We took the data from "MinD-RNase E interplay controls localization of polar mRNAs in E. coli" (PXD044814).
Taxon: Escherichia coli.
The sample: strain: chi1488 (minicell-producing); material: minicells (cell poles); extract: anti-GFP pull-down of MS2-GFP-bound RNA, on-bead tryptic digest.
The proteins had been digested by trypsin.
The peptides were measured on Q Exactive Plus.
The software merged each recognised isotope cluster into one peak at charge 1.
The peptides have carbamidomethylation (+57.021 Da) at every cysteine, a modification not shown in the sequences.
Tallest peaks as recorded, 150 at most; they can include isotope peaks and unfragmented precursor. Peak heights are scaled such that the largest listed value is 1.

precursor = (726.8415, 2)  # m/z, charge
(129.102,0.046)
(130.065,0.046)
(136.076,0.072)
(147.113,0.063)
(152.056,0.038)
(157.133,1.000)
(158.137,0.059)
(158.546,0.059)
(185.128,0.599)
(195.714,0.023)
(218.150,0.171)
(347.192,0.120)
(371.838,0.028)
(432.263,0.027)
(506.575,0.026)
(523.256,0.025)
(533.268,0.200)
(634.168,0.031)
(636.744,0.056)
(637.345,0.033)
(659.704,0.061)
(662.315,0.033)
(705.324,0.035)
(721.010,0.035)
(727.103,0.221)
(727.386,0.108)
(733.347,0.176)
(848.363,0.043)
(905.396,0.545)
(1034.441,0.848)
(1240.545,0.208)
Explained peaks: {"147.113": "y1 +K", "218.150": "y2 +A", "1034.441": "b9", "129.102": "y1-H2O", "136.076": "immonium Y"}
Sequence: VDGLHYFSDNSAK (prob. 0.90)
Formula: C64H93N17O22
Mass error: +0.2 ppm
Matched intensity: 24%
Cleavages seen: 3 of 12
Protein match: Outer membrane porin N (ompN, P77747)
Protein's organism: Escherichia coli